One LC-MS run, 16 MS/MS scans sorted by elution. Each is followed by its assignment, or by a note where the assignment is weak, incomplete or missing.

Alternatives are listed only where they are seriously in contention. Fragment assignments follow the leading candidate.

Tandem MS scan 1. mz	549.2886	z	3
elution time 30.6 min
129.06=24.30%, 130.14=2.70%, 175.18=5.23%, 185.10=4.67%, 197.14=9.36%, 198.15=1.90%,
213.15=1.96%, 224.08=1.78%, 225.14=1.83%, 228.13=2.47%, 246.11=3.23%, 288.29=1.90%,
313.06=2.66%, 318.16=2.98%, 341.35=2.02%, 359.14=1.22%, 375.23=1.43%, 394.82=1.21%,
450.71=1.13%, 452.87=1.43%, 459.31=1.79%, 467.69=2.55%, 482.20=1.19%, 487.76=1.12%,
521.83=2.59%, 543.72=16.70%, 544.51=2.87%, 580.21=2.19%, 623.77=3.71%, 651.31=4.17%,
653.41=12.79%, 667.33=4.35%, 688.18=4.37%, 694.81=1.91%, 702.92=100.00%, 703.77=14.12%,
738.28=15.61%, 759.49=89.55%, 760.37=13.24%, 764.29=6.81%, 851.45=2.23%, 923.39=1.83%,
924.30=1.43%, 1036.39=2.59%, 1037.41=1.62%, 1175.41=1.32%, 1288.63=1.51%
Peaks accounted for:
y1 +R 175.18
y2 +A 246.11
y11 2+ 580.21
b13 3+ 467.69
y2-H2O 228.13
b3-H2O 341.35
prec-H2O 3+ 543.72
Peptide call: EKTEDRIASAPTTAR
Confidence in the match: 0.80

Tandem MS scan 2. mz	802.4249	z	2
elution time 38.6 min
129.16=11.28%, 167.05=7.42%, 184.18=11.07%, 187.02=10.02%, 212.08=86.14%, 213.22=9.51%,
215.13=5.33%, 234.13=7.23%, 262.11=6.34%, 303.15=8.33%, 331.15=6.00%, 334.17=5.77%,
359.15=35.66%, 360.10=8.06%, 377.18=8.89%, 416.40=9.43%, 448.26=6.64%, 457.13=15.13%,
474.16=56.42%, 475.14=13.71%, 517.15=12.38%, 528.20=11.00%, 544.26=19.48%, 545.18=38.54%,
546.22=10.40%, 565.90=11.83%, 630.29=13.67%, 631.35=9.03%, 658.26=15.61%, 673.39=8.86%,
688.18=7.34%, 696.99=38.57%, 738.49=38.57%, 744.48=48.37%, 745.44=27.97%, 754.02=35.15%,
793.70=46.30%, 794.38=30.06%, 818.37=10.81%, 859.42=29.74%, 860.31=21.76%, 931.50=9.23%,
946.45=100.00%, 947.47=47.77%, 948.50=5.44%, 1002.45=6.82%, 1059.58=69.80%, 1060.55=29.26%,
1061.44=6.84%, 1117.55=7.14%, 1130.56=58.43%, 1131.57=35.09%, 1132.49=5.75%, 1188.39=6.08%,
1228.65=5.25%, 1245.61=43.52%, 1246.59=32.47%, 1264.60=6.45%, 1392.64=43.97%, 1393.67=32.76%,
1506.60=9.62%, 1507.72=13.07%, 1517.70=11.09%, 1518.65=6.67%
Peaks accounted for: nothing assigned
Peptide call: unidentified

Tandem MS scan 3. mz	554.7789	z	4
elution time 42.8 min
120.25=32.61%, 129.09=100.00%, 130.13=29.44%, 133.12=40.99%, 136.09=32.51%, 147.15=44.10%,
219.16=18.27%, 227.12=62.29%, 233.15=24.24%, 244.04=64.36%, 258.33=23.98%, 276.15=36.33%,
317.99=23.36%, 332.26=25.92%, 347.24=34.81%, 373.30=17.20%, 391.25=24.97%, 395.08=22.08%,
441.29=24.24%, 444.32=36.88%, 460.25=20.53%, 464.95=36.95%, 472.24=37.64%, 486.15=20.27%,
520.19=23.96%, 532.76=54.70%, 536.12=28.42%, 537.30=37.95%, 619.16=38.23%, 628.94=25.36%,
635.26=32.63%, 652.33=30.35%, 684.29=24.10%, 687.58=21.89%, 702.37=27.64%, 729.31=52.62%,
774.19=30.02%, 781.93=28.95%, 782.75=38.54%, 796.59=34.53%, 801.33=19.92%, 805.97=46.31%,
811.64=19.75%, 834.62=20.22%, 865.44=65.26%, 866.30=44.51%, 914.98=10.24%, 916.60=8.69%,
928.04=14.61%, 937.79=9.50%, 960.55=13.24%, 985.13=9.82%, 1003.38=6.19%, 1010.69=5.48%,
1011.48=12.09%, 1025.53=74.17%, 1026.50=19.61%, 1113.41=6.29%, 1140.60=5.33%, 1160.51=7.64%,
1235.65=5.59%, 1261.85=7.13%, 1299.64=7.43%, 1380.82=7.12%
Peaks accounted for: nothing assigned
Peptide call: unidentified

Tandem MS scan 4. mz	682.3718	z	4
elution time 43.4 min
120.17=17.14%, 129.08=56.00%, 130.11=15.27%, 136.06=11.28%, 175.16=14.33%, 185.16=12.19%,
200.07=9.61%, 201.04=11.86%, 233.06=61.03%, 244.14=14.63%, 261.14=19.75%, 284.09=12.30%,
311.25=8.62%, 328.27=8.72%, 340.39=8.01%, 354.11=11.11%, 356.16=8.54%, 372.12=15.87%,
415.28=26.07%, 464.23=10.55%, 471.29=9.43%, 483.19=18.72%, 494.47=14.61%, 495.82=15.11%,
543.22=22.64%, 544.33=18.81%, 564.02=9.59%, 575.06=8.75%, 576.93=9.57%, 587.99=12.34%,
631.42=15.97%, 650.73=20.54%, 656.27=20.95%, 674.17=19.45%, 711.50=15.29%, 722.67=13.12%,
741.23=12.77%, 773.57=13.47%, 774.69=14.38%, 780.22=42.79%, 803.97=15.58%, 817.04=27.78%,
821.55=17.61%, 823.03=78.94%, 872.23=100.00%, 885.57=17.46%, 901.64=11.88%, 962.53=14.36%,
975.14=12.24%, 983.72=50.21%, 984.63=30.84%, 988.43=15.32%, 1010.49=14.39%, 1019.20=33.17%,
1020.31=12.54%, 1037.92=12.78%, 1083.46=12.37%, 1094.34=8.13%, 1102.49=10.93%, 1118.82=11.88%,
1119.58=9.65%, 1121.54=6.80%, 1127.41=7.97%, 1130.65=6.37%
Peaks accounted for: nothing assigned
Peptide call: unknown

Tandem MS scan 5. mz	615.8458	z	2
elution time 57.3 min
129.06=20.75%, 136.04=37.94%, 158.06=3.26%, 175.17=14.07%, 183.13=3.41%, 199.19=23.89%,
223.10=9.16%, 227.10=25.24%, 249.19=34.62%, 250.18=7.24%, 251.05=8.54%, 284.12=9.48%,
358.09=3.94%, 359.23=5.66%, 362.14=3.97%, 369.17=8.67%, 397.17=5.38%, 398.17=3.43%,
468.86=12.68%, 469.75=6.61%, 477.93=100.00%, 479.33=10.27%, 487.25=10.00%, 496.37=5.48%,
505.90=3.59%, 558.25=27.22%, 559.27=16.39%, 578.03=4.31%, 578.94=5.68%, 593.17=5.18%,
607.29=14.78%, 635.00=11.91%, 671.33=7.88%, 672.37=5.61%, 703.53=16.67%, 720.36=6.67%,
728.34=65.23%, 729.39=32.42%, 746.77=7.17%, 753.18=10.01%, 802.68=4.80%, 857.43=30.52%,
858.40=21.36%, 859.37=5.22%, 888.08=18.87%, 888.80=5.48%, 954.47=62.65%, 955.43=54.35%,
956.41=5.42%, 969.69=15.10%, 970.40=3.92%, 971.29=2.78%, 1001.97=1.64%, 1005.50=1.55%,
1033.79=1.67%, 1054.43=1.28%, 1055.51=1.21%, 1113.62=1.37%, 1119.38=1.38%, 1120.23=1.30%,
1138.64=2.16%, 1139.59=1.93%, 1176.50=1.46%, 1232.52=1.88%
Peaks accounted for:
y1 +R 175.17
y3 +LA 359.23
y4 +Q 487.25
y5 +A 558.25
y6 +L 671.33
y7 +G 728.34
y8 +E 857.43
y9 +P 954.47
y9 2+ 477.93
y1-NH3 158.06
y9-H2O 2+ 468.86
a2 249.19
Imm-Y 136.04
y7 M+1 729.39
y8 M+1 858.40
Peptide call: LYPEGLAQLAR
Confidence in the match: 0.99
Calculated monoisotopic mass: 1229.6768 Da; Bond coverage: 8 of 10

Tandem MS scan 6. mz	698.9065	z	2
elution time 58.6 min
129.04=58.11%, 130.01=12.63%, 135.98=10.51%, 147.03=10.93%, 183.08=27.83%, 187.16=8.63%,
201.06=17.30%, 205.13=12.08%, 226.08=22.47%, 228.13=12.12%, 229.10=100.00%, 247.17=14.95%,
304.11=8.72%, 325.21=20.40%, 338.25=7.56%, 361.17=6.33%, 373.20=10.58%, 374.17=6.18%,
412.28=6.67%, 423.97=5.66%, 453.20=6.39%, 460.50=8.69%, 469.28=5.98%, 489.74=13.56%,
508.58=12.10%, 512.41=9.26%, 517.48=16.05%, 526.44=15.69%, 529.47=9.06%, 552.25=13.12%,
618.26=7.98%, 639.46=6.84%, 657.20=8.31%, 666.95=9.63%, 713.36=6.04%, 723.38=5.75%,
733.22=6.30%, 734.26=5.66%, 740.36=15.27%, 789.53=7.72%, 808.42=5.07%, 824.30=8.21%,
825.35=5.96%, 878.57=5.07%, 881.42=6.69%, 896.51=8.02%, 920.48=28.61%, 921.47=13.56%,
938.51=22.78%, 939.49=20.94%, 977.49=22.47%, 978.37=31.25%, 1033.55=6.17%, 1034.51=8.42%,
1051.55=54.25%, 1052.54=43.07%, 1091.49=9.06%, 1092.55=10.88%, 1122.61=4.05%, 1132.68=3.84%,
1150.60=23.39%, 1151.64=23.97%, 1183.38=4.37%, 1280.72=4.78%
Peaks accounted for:
y1 +K 147.03
y6 740.36
y10 1150.60
b2 +FV 247.17
b3 +G 304.11
b5 +KP 529.47
b6 +Q 657.20
b8 +SH 881.42
b10 +KL 1122.61
y1-H2O 129.04
y6-NH3 723.38
y10-H2O 1132.68
b2-H2O 229.10
b5-NH3 512.41
b6-H2O 639.46
Peptide call: FVGKPQSHKLQK
Confidence in the match: 0.85
Calculated monoisotopic mass: 1395.7987 Da; Bond coverage: 7 of 11; From protein: Dentin sialophosphoprotein (dspp.S, A0A8J0U434); Protein positions: 108-119; Organism: Xenopus laevis

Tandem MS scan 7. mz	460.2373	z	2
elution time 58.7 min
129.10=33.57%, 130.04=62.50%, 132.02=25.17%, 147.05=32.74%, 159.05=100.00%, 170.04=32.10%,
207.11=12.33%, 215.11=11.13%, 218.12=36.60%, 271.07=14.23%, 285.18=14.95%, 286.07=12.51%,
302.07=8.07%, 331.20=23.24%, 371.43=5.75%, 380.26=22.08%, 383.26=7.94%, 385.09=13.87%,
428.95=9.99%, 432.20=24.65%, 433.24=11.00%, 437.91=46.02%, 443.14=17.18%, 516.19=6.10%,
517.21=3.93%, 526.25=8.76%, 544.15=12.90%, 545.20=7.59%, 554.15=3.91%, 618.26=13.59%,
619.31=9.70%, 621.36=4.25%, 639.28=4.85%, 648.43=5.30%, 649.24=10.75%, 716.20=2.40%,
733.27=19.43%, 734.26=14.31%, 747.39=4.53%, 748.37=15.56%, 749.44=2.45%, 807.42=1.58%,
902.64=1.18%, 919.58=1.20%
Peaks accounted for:
y1 +K 147.05
y2 +A 218.12
y3 +L 331.20
y4 +T 432.20
y5 +W 618.26
y6 +D 733.27
b2 +WD 302.07
y1-H2O 129.10
y1-NH3 130.04
y6-NH3 716.20
Peptide call: WDWTLAK
Confidence in the match: 0.95
Calculated monoisotopic mass: 918.4600 Da; Bond coverage: 6 of 6

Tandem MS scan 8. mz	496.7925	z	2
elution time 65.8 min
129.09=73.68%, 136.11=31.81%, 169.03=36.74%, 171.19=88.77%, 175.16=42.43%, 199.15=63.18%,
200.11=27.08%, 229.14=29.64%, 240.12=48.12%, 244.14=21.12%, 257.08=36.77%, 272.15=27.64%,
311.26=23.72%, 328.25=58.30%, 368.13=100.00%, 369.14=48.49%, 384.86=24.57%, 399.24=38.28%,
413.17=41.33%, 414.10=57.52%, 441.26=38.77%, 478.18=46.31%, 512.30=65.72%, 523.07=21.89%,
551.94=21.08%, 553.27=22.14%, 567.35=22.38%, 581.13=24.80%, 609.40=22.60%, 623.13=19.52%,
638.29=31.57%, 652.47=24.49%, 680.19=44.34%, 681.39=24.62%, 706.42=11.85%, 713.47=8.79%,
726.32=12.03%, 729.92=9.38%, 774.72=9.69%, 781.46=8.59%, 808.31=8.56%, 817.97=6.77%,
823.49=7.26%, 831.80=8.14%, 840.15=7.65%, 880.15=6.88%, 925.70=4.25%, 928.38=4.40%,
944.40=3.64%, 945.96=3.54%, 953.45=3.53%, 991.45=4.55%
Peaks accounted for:
y1 +R 175.16
b2 +KQ 257.08
b5 +KAP 553.27
b7 +AG 681.39
b2-NH3 240.12
a2 229.14
Peptide call: KQKAPAGHR
Confidence in the match: 0.70

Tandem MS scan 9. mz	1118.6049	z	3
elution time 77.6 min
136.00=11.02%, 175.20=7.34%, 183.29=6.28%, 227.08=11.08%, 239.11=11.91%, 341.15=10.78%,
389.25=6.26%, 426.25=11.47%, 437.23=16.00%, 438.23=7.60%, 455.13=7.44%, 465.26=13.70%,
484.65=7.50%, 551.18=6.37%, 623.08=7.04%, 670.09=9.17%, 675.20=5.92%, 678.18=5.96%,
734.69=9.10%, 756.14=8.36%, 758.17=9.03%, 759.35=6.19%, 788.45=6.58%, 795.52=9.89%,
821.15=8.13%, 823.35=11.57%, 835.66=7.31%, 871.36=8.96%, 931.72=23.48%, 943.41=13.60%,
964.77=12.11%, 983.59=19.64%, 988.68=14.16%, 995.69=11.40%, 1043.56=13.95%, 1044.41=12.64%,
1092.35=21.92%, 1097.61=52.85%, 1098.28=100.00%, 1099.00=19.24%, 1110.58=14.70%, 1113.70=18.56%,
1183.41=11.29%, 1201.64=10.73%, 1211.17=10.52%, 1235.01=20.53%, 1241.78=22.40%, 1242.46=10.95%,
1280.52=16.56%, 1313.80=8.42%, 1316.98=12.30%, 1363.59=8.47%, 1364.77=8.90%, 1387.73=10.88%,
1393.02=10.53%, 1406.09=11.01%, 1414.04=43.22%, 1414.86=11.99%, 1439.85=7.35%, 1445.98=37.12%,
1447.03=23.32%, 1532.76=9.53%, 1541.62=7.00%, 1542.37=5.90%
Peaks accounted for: nothing assigned
Peptide call: no confident match

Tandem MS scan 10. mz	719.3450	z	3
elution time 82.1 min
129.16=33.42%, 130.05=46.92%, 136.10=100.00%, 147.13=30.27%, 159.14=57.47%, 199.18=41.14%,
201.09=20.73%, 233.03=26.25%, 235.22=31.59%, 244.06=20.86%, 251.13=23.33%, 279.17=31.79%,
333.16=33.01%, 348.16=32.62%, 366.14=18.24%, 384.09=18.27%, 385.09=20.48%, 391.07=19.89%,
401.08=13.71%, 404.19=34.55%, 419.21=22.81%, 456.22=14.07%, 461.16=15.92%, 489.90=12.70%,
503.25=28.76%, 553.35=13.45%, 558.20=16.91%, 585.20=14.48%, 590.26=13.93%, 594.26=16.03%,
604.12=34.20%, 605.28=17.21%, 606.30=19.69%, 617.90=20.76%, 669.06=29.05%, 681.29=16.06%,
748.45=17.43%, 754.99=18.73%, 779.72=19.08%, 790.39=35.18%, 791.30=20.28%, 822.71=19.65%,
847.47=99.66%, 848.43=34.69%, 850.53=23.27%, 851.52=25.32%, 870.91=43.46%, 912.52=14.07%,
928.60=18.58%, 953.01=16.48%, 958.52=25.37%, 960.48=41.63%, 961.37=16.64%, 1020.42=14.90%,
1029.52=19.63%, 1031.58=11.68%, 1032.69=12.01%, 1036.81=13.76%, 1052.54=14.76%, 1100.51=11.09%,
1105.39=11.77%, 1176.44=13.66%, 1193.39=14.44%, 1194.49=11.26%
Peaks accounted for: nothing assigned
Peptide call: none found

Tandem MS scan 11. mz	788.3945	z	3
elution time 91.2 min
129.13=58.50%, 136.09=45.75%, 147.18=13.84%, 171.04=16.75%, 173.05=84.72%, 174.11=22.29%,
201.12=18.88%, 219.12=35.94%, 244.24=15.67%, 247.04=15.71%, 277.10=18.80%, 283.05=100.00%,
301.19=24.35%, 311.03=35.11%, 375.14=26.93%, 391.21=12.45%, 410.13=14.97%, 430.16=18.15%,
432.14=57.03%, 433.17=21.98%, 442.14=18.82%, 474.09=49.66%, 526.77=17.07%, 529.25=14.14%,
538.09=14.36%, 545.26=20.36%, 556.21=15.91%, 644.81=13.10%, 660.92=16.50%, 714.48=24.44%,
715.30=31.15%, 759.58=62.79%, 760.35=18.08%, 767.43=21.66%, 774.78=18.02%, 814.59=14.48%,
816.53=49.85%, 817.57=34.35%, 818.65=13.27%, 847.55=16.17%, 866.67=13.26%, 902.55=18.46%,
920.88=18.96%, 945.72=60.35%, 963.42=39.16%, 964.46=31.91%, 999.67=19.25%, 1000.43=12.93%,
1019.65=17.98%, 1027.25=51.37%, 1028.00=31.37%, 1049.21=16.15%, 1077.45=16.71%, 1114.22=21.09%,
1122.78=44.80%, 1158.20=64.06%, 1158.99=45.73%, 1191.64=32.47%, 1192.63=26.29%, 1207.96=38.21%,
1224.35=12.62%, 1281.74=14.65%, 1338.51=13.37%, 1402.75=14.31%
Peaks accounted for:
y1 +K 147.18
y6 816.53
y7 +M[Oxidation] 963.42
b11 2+ 644.81
b13 2+ +LM[Oxidation] 774.78
y1-H2O 129.13
Peptide call: QPDLFKDVVNMLM[Oxidation]NHDRFK
Confidence in the match: 0.25
Competing matches: QPDLFKDVVNM[Oxidation]LMNHDRFK 0.05

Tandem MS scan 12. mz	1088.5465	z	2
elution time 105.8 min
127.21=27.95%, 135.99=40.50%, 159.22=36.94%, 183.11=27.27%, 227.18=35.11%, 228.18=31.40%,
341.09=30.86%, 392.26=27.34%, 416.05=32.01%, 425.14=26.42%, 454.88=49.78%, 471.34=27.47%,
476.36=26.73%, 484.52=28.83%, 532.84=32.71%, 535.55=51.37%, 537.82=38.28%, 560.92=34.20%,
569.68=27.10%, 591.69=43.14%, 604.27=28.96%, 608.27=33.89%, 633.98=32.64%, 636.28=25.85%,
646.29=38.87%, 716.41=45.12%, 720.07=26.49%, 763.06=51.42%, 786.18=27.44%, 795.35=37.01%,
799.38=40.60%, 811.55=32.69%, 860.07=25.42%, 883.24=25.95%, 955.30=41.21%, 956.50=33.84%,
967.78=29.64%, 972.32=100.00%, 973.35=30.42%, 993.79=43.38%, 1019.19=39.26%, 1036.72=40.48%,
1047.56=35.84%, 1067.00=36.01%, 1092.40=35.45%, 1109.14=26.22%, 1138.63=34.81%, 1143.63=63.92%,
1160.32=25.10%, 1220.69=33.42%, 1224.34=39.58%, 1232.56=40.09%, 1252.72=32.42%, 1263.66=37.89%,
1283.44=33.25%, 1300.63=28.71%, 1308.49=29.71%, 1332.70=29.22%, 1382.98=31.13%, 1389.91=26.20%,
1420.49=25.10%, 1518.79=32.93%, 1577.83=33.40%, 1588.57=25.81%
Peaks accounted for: nothing assigned
Peptide call: not identified

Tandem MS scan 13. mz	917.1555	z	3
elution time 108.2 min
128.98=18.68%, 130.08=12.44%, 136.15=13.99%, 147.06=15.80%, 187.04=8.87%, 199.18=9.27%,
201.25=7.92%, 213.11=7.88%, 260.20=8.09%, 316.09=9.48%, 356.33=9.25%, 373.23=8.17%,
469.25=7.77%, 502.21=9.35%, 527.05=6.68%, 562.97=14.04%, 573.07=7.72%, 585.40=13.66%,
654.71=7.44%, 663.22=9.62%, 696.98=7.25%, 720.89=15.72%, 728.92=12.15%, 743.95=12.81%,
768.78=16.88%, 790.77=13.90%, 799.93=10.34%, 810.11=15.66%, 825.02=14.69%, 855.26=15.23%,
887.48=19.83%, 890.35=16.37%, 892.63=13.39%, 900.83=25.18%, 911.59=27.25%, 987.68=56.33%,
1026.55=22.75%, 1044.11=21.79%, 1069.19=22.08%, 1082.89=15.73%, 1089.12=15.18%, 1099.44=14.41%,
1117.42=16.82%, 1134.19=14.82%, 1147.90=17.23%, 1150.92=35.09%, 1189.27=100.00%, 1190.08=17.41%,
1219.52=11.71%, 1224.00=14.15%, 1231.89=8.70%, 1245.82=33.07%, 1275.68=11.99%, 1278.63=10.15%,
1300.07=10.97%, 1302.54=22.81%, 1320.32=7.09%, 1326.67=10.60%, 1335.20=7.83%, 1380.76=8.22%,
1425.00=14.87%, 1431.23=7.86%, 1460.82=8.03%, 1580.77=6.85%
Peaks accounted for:
y1 +K 147.06
y2 +L 260.20
y3 +L 373.23
y3 2+ 187.04
y5 +VL 585.40
y14 1580.77
y14 2+ 790.77
b4 527.05
b21 2+ 1189.27
b22 2+ +L 1245.82
b23 2+ +L 1302.54
y1-H2O 128.98
y4-NH3 469.25
b12-H2O 2+ 696.98
y15 2+ or y8 855.26
b19 2+ or y10 1082.89
Peptide call: HEMEDTTVPEIQRTNLGNVVLLLK
Confidence in the match: 0.75

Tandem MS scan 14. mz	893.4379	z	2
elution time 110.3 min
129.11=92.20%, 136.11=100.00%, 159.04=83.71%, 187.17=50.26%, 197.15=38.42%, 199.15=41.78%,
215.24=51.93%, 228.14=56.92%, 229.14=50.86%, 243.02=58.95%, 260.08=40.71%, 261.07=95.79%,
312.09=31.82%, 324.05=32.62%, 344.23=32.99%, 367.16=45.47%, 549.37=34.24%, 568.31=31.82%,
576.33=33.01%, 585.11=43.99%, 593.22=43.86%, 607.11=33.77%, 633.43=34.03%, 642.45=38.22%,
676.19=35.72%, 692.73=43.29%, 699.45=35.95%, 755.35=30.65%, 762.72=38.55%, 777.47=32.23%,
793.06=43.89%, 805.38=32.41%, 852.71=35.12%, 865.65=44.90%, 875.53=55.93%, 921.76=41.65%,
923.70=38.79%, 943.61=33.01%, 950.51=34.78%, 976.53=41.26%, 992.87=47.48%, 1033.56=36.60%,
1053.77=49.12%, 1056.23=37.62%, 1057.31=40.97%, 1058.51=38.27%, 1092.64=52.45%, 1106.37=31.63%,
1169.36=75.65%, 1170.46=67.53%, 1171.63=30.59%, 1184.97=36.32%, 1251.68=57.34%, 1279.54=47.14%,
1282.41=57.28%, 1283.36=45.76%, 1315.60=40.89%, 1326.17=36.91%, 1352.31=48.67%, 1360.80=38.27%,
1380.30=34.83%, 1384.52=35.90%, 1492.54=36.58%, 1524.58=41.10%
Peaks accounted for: nothing assigned
Peptide call: not identified

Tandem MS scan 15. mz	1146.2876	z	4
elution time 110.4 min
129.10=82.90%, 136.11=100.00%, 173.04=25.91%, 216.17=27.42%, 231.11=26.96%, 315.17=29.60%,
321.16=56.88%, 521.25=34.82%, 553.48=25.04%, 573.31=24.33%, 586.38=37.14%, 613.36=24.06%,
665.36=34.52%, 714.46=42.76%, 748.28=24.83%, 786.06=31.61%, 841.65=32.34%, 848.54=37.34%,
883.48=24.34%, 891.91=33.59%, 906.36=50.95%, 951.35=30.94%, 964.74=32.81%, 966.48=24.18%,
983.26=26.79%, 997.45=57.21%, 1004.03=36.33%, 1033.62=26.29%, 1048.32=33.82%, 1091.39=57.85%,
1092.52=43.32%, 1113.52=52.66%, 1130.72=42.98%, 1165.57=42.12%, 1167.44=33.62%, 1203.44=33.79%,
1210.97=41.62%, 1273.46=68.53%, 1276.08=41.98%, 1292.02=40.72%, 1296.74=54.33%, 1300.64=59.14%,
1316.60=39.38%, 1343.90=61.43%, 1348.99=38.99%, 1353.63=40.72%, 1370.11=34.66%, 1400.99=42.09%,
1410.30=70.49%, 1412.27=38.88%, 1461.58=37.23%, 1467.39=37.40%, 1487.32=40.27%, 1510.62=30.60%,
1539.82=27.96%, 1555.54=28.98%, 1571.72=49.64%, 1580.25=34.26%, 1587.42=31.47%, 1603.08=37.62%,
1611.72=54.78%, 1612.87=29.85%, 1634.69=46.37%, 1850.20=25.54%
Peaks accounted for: nothing assigned
Peptide call: unidentified

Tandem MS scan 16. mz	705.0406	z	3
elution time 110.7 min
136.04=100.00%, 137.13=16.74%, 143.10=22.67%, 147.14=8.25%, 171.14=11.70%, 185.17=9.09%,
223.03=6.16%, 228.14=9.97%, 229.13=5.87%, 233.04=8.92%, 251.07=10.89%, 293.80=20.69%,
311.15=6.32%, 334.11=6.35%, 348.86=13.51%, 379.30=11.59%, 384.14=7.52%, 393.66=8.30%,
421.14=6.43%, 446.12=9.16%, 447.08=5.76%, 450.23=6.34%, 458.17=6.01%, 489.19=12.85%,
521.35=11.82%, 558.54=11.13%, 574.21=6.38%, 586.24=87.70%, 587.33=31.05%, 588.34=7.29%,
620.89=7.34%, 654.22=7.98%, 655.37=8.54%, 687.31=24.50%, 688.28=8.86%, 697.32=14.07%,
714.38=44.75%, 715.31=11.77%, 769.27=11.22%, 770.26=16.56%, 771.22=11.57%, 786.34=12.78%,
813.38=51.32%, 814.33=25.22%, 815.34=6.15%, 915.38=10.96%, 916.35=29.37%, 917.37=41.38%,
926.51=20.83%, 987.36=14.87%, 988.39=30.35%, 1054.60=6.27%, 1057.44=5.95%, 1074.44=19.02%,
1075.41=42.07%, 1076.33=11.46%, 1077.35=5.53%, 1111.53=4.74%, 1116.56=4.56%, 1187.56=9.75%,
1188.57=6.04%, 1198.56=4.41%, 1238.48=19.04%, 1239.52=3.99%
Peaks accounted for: nothing assigned
Peptide call: unassigned

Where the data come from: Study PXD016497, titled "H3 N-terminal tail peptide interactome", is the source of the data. Sampled organism(s): Xenopus laevis. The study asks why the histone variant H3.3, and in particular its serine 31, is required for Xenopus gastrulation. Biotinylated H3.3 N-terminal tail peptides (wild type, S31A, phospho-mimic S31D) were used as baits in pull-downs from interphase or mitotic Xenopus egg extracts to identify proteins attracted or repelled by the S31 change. Conditions of this sample: material: egg extract; extract: biotinylated H3.3 N-terminal tail peptide pull-down, streptavidin beads. Protein cleavage by trypsin. Instrument = Orbitrap Fusion; fragmentation = HCD. MS2 resolution: low (0.5 m/z tolerance).